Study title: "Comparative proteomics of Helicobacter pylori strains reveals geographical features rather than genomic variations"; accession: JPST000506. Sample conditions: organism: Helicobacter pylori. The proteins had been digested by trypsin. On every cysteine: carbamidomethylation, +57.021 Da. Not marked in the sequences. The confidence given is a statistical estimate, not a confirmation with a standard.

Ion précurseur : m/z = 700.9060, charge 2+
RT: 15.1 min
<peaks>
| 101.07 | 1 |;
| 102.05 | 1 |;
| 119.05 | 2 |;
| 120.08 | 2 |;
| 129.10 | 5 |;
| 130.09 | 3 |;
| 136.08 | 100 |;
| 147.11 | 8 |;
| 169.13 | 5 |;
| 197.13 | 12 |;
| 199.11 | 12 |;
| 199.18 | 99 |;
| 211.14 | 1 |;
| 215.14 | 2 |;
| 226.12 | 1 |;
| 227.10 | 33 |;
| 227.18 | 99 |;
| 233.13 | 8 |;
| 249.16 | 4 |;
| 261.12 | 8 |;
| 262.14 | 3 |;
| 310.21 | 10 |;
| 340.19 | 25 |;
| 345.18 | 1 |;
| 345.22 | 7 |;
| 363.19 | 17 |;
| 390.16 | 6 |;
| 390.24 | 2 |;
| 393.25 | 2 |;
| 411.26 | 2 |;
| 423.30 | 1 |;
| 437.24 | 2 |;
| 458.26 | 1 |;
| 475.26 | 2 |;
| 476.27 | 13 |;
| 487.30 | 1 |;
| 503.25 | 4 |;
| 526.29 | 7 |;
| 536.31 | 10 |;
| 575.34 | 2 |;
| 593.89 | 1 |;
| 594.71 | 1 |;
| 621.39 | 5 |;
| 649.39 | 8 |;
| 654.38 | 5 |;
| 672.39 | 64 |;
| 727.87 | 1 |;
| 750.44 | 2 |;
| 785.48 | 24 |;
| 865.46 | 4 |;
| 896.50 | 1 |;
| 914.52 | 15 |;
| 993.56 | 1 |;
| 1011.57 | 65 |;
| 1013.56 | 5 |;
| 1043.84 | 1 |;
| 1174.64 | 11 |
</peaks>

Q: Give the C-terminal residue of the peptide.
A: Lysine (K).

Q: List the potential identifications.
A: ILYPELPVITDK (firm, 99%)

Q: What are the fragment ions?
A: 147.11 is y1; 262.14 is y2; 363.19 is y3; 476.27 is y4; 575.34 is y5; 672.39 is y6; 785.48 is y7; 914.52 is y8; 1011.57 is y9; 1174.64 is y10; 227.18 is b2; 390.24 is b3; 129.10 is y1-18; 130.09 is y1-17; 345.18 is y3-18; 458.26 is y4-18; 654.38 is y6-18; 896.50 is y8-18; 993.56 is y9-18; 199.18 is a2; 169.13 is int(PV-28); 197.13 is int(PV); 199.11 is int(PE-28); 211.14 is int(LP); 215.14 is int(IT); 227.10 is int(PE); 233.13 is int(YP-28); 261.12 is int(YP); 310.21 is int(LPV); 340.19 is int(PEL); 390.16 is int(YPE); 411.26 is int(PVIT); 423.30 is int(LPVI); 503.25 is int(LYPE); 526.29 is int(PVITD); 536.31 is int(PELPV); 649.39 is int(PELPVI); 102.05 is imm E; 136.08 is imm Y

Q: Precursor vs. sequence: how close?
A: With a calculated m/z of 700.9054, the error comes to +0.8 ppm.